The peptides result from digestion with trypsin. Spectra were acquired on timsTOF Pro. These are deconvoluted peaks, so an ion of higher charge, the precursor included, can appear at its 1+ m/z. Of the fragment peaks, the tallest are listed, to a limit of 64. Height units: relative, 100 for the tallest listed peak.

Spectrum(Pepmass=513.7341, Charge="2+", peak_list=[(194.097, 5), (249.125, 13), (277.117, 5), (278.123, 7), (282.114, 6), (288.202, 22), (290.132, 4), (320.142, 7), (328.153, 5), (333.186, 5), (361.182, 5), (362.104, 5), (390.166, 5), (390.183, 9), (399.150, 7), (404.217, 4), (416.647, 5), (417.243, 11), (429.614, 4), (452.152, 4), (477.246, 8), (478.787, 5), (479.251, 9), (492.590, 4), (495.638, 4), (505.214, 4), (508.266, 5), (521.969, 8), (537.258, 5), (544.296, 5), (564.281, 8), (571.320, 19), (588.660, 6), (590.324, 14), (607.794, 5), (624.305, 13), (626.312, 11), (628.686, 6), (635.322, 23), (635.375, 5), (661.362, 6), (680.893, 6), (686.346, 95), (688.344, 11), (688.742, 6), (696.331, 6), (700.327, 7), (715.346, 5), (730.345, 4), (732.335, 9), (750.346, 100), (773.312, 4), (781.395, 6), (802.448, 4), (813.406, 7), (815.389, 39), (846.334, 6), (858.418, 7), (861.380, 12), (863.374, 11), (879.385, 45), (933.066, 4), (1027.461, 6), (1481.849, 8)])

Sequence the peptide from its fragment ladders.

Precursor at m/z 513.7341 and 2+, hence neutral mass 1025.454 Da.

y series, read from the C-terminus, starting from water plus a proton (19.018):
y2 288.202: +269.184 = a gap consistent with L/I + R
y3 417.243: +129.041 = E
y4 564.281: +147.038 = M(+15.99)
y5 635.322: +71.041 = A
y6 750.346: +115.024 = D
y7 879.385: +129.039 = E
How far from the last y ion to MH+? 147.08 = F

Together the steps give FEDAM[+15.9949]E{269.184}, with each open stretch written as its mass.

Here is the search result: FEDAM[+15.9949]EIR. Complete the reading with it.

269.184 = IR (calculated 269.185)
The peptide's calculated mass is 1025.449 Da.

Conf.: 99%
Fragment annotation:
y2: 288.20
y3: 417.24
y4: 564.28
y5: 635.32
y6: 750.35
y7: 879.39
b2: 277.12
y5-CH4SO: 571.32
y6-CH4SO: 686.35
y6-H2O: 732.34
y7-CH4SO: 815.39
y7-H2O: 861.38
a2: 249.13
p-NH3 2+: 505.21
M[+15.9949]EI internal: 390.17